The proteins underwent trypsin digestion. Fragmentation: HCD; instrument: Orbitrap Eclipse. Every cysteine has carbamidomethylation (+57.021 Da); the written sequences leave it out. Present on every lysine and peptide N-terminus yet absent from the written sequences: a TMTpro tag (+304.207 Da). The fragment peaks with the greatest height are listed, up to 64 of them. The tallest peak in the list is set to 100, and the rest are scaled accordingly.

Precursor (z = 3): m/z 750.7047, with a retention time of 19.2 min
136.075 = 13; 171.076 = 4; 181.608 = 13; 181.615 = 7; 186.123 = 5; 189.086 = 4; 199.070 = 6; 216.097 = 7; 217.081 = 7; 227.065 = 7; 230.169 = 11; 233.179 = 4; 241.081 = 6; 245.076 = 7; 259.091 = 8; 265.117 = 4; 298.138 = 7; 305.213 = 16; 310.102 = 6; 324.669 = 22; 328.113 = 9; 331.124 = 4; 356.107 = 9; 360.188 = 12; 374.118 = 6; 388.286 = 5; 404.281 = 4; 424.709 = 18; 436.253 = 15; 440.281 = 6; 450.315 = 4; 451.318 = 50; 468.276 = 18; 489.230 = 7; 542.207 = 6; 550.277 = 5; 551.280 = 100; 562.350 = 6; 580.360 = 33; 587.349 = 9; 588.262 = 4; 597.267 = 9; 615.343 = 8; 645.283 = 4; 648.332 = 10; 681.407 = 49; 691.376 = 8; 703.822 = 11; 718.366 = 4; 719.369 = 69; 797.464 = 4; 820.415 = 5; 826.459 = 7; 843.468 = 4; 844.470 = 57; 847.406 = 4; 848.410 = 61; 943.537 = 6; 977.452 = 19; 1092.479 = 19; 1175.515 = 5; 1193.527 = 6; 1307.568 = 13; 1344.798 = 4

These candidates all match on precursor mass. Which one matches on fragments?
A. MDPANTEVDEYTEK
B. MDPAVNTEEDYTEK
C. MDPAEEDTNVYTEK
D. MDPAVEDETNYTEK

C.

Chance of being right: 99%
Peak assignments: 136.08 Imm-Y | 189.09 internal DT-CO | 199.07 internal DT-H2O | 216.10 internal TN | 217.08 internal DT | 227.07 internal ED-H2O | 241.08 internal EE-H2O | 245.08 internal ED | 259.09 internal EE | 265.12 internal YT | 298.14 internal PAE | 305.21 whole tag | 331.12 internal DTN | 356.11 internal EED-H2O | 374.12 internal EED | 436.25 b1 | 451.32 y1 | 542.21 internal PAEED | 551.28 b2 | 562.35 y2-H2O | 580.36 y2 | 648.33 b3 | 681.41 y3 | 691.38 a4 | 719.37 b4 | 820.42 a5 | 826.46 y4-H2O | 844.47 y4 | 848.41 b5 | 943.54 y5 | 977.45 b6 | 1092.48 b7 | 1175.52 b8-H2O | 1193.53 b8 | 1307.57 b9